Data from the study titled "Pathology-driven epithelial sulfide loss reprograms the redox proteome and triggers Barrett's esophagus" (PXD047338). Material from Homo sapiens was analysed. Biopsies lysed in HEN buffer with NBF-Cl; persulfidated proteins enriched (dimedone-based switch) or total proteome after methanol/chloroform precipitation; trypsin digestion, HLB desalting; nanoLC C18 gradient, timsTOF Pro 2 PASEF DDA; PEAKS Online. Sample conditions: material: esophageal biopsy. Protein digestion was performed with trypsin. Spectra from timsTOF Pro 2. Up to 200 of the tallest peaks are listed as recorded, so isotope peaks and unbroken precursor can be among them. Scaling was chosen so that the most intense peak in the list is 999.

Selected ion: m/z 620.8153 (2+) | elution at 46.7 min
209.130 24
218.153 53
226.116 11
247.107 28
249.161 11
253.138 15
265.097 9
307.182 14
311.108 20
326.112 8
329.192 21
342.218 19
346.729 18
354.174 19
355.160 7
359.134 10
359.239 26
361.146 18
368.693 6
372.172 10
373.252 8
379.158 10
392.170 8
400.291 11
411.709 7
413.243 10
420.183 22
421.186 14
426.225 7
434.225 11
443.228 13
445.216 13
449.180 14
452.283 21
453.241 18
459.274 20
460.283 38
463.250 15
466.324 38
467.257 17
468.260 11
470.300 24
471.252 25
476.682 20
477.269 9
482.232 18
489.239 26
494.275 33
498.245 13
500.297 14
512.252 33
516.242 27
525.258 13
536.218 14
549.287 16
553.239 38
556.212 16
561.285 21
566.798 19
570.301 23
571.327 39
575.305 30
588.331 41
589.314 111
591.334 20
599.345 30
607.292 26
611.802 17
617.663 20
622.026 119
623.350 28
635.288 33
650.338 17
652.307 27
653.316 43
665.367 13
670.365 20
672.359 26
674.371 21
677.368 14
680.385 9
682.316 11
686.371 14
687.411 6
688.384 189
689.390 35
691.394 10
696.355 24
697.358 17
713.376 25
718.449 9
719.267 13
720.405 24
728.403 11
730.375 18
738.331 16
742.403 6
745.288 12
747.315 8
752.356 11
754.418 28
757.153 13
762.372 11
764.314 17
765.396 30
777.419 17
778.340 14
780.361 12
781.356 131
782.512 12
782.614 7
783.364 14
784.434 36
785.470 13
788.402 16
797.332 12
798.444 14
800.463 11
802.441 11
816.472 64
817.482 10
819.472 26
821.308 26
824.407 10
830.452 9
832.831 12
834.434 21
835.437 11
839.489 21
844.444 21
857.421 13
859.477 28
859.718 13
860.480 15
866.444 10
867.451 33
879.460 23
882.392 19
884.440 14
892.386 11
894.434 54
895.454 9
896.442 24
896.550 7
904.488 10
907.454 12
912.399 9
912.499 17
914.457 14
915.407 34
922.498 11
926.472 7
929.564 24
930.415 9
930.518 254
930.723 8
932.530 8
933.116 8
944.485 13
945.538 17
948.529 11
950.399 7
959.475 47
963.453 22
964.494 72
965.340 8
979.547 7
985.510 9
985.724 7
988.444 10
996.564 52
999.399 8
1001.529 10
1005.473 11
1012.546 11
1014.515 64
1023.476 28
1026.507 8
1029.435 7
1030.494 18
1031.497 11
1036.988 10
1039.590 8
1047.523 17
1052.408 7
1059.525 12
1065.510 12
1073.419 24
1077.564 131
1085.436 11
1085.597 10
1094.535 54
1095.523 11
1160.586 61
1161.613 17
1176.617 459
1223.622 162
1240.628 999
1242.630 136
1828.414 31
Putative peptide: YM[+15.9949]NKVELEAK - high, 99%
Mods: oxidation on M2
Calculated mass: 1239.6169 Da
Mass error: -0.7 ppm
Cleavages seen: 9 of 9
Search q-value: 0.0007
Precursor neutral mass: 1239.616 Da
Order not shown by the fragments: none
Interpreted peaks: 218.153 is y2, 247.107 is b2-CH4SO, 311.108 is b2, 361.146 is b3-CH4SO, 372.172 is int. ELE, 460.283 is y4, 471.252 is int. NKVE, 512.252 is b8++, 536.218 is b4-NH3, 553.239 is b4, 589.314 is y5, 611.802 is p-H2O++, 635.288 is b5-NH3, 652.307 is b5, 670.365 is y6-H2O, 688.384 is y6, 689.390 is y6 isotope, 764.314 is b6-NH3, 781.356 is b6, 816.472 is y7, 817.482 is y7 isotope, 866.444 is a7, 894.434 is b7, 912.499 is y8-H2O, 930.518 is y8, 959.475 is b8-CH4SO, 1005.473 is b8-H2O, 1023.476 is b8, 1059.525 is y9-H2O, 1077.564 is y9, 1094.535 is b9